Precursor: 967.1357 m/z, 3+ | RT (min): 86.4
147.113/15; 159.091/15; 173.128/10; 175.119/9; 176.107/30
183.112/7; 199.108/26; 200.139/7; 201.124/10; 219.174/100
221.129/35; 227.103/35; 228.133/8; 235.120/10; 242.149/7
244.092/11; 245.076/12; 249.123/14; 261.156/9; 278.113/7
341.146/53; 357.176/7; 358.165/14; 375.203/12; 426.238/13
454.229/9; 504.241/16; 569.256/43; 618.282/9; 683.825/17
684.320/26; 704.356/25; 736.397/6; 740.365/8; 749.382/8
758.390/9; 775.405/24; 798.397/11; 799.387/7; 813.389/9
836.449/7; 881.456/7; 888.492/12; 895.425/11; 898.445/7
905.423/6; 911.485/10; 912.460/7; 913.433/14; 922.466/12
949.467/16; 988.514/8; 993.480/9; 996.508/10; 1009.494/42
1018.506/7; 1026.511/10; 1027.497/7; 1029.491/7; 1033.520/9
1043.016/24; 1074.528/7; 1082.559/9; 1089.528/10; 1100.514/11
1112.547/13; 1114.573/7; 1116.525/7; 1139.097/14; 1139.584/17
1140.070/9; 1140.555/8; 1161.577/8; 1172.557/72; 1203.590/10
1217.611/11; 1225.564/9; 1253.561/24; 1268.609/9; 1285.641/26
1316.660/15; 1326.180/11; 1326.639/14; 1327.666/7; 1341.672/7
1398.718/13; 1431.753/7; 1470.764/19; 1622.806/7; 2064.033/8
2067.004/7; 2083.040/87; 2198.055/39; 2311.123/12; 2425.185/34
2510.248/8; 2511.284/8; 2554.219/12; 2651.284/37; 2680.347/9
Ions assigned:
2083.040	y18
1172.557	y10
341.146	internal PEN
569.256	internal PENID
1009.494	y9
2198.055	y19
2651.284	y23
221.129	a2
2425.185	y21
1285.641	y11
704.356	y6
775.405	y7
504.241	y4
147.113	y1
249.123	b2
1398.718	y12
375.203	y3
2554.219	y22
922.466	y8
2311.123	y20
1089.528	b19-18(2+)
261.156	y2
1033.520	y18-17(2+)
993.480	y17(2+)
1268.609	y11-17
454.229	internal PENI
1622.806	y14
357.176	internal ENI
905.423	y8-17
ID: FTPENIDPFLCSHLIYSFASIENNK
How sure: confident, 99%
Calculated monoisotopic mass: 2898.3898 Da
Cleavages seen: 19 of 24
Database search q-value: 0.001
Observed mass: 2898.385 Da
Order not shown by the fragments: F1-T2, F9-C11, S12-H13, S20-I21

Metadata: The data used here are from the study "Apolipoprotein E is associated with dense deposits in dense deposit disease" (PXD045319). In terms of species, the sample is from Homo sapiens. Conditions of this sample: material: laser-microdissected glomeruli (FFPE kidney biopsy); clinical group: dense deposit disease. The digesting enzyme was trypsin.